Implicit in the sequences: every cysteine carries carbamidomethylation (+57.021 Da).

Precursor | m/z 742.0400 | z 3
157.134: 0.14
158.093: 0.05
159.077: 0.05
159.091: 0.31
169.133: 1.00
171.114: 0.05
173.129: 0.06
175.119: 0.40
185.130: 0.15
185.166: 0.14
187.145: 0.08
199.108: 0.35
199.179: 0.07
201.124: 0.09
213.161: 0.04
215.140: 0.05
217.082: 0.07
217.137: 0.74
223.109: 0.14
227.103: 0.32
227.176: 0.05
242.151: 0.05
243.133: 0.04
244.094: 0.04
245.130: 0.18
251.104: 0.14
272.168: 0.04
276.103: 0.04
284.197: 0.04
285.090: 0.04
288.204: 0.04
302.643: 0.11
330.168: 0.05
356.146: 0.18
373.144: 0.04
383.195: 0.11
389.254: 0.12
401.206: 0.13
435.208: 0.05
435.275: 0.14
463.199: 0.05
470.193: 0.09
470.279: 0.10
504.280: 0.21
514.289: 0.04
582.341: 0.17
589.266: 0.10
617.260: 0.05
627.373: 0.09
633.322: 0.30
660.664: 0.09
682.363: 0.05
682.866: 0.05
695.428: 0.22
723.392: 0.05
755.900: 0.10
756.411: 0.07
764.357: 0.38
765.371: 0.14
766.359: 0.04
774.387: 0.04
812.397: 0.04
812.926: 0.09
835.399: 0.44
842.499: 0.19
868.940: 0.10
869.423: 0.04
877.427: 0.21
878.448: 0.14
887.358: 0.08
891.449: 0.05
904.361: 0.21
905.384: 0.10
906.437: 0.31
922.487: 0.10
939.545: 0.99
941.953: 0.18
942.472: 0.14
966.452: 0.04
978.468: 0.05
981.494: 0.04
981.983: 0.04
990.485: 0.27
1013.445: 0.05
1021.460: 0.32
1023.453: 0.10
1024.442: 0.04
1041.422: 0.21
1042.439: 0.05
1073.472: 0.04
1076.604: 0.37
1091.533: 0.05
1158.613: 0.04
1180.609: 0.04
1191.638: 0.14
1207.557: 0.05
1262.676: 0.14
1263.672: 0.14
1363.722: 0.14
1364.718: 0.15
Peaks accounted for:
- y1 +R, 175.119
- y2 +I, 288.204
- y3 +F, 435.275
- y4 +F, 582.341
- y5 +L, 695.428
- y6 +F, 842.499
- y7 +P, 939.545
- y7^2, 470.279
- y8 +H, 1076.604
- y9 +D, 1191.638
- y10 +A, 1262.676
- y11 +T, 1363.722
- y11^2, 682.363
- y12^2 +F, 755.900
- y13^2 +N, 812.926
- y14^2 +E, 877.427
- y15^2 +E, 941.953
- y16^2 +P, 990.485
- y16^3, 660.664
- b2 +LM, 245.130
- y1-NH3, 158.093
- y14-NH3^2, 868.940
- y16-H2O^2, 981.494
- y16-NH3^2, 981.983
- a2, 217.137
- int. PEE, 356.146
- int. PEENF, 617.260
- y11^2 M+1, 682.866
- y10 M+1, 1263.672
- y11 M+1, 1364.718
Call: LMPEENFTADHPFLFFIR 99%
Formula: C106H150N24O27S | Bond coverage: 16 of 17 | Organism: Homo sapiens | Measured neutral mass: 2223.098 Da | Order not fixed by the main ion series: L1-M2
Probably co-isolated: LASEILM(ox)QNWDAAMEDLTR/3 at m/z 741.68, with b2 185.130, y3 389.254, b4 401.206, y4 504.280, b5 514.289, b6 627.373, y5 633.322, y6 764.357, y7 835.399, y8 906.437, y9 1021.460

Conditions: Biological source: Homo sapiens. Cells lysed in SDS buffer, briefly run on NuPAGE gel, in-gel trypsin digestion; nanoACQUITY UPLC BEH C18 245 min gradient, Q Exactive Plus or HF, top-20 DDA; MaxQuant LFQ. The method of fragmentation was HCD.